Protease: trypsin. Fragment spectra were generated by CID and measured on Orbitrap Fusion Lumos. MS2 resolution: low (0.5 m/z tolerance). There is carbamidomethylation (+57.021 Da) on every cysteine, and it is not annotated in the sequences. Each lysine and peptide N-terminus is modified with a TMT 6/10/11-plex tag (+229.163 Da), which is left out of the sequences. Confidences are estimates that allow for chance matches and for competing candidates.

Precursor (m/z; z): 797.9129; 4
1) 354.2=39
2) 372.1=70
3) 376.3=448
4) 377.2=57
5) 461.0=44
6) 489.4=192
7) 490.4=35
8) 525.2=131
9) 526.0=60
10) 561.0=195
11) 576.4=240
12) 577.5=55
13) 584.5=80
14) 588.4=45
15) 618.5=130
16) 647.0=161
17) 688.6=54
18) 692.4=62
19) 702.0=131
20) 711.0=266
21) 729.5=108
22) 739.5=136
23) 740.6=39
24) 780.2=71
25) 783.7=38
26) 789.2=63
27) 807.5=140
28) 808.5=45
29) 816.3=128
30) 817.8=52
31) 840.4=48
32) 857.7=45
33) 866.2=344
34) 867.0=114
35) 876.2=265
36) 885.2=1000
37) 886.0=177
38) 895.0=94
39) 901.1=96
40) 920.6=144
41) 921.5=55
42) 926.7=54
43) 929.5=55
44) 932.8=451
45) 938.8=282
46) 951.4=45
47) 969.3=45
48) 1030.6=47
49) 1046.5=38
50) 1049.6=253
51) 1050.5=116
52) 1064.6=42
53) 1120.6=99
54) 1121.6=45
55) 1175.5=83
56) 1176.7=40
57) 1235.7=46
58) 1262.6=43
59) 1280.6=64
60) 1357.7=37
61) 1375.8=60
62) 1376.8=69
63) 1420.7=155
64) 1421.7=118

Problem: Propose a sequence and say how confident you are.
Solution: {"DFSLDLEADGQPLTPDEYLTYSLK": 0.99}

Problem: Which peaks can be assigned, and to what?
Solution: 885.2: y13 2+; 376.3: y1; 866.2: b14 2+; 711.0: b11 2+; 876.2: y13-H2O 2+; 1049.6: b7; 576.4: y3; 561.0: b8 2+; 489.4: y2; 647.0: b10 2+; 1420.7: b11; 920.6: b6; 807.5: b5; 739.5: y4; 618.5: b9 2+; 816.3: b13 2+; 1421.7: b11 isotope; 1050.5: b7 isotope; 729.5: y10 2+; 1120.6: b8; 1175.5: b19 2+; 692.4: b4; 377.2: y1 isotope; 577.5: y3 isotope; 921.5: b6 isotope; 840.4: y5; 1235.7: b9; 1121.6: b8 isotope; 808.5: b5 isotope; 740.6: y4 isotope; 490.4: y2 isotope

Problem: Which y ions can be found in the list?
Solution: y1, y2, y3, y4, y5, y10 and y13.

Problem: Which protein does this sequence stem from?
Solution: Guanylate-binding protein 1 (GBP1, P32455), residues 184 to 207.

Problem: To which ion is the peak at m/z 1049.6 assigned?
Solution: The identity of the m/z 1049.6 peak is b7: the first 7 residues (DFSLDLE), charge 1+.

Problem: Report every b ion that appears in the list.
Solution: b4, b5, b6, b7, b8, b9, b10, b11, b13, b14 and b19.